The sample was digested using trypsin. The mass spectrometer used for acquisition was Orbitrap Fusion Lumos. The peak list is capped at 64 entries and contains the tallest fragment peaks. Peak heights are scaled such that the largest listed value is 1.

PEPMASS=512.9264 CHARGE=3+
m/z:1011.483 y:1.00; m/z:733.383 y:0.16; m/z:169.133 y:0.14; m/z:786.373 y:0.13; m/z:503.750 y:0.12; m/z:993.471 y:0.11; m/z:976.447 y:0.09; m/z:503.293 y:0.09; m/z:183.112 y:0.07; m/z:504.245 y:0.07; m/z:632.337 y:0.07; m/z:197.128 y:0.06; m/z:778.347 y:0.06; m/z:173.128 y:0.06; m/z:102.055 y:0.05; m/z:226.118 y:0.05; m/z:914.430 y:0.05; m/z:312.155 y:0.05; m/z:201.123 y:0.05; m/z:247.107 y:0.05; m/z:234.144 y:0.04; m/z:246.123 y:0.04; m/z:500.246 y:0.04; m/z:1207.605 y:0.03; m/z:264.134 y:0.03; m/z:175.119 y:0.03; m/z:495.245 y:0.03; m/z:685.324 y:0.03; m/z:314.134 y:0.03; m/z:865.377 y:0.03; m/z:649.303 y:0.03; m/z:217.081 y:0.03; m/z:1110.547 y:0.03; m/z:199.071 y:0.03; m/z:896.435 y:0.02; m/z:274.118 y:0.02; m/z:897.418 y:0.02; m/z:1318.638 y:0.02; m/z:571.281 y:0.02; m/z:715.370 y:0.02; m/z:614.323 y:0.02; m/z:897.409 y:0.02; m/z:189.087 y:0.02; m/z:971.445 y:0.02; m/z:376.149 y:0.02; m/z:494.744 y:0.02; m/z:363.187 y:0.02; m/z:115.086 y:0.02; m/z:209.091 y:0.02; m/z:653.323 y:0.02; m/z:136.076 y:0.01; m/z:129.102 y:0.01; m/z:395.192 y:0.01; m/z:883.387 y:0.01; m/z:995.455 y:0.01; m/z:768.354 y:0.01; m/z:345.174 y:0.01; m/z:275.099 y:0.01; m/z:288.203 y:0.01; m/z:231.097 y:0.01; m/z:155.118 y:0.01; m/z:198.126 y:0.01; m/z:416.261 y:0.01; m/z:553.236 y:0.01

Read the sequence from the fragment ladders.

The precursor m/z of 512.9264 at charge 3+ translates to a neutral mass of 1535.757 Da.

Starting from water plus a proton (19.018), the y series reads from the C-terminus:
y2 234.144: +215.126 = possibly K + S
y3 363.187: +129.043 = E
y4 500.246: +137.059 = H
y5 571.281: +71.035 = A
y6 685.324: +114.043 = N
y7 786.373: +101.049 = T
y8 914.430: +128.057 = Q
y9 1011.483: +97.053 = P
y10 1110.547: +99.064 = V
y11 1207.605: +97.058 = P
MH+ minus the last y ion: 329.16 = residues not identified by this step

These singly charged ions give only part of the sequence: [329.16 Da]PVPQTNAHE[215.126 Da].

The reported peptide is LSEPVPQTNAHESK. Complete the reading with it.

LSE weighs 329.159, for the gap of 329.16.
SK weighs 215.127, for the gap of 215.126.
The peptide's calculated mass is 1535.758 Da.

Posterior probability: 0.99
Fragment annotation:
| m/z | ion |
|---|---|
| 102.055 | Imm-E |
| 129.102 | y1-H2O |
| 169.133 | internal PV-CO |
| 173.128 | a2 |
| 183.112 | b2-H2O |
| 189.087 | internal SE-CO |
| 197.128 | internal PV |
| 199.071 | internal SE-H2O |
| 201.123 | b2 |
| 217.081 | internal SE |
| 226.118 | internal PQ |
| 234.144 | y2 |
| 312.155 | b3-H2O |
| 314.134 | internal SEP |
| 345.174 | y3-H2O |
| 363.187 | y3 |
| 500.246 | y4 |
| 571.281 | y5 |
| 649.303 | internal PQTNAH |
| 685.324 | y6 |
| 733.383 | b7-H2O |
| 786.373 | y7 |
| 897.409 | y8-NH3 |
| 914.430 | y8 |
| 993.471 | y9-H2O |
| 1011.483 | y9 |
| 1110.547 | y10 |
| 1207.605 | y11 |
| 1318.638 | y12-H2O |